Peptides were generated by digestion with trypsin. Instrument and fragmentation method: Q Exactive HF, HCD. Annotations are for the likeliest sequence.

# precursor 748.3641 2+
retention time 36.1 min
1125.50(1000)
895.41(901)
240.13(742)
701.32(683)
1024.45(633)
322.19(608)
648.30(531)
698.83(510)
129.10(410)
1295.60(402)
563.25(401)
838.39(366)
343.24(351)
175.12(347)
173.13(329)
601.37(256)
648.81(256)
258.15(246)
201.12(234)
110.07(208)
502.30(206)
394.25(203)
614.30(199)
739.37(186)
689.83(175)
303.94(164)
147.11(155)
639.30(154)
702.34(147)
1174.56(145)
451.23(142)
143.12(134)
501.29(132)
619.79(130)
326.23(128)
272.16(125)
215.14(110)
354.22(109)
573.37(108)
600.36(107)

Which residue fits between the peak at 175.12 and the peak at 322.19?
A residue mass of 147.07, that of phenylalanine (F), matches the observed gap of 147.07.

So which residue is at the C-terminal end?
R = arginine.

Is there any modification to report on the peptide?
No, there is none to report.

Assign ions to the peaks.
1125.50 -> y9, 895.41 -> y7, 240.13 -> b3-18, 701.32 -> y5, 1024.45 -> y8, 322.19 -> y2, 648.30 -> y11^2, 698.83 -> y12^2, 1295.60 -> y11, 563.25 -> y9^2, 838.39 -> y6, 175.12 -> y1, 173.13 -> a2, 258.15 -> b3, 201.12 -> b2, 110.07 -> H immonium, 614.30 -> y4, 739.37 -> p-18^2, 639.30 -> y11-18^2, 451.23 -> y3, 619.79 -> y10^2, 272.16 -> int TGL, 215.14 -> int LT

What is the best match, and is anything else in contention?
VTGLTEGHSYEFR
Reliability: very strong

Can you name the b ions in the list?
b2 and b3.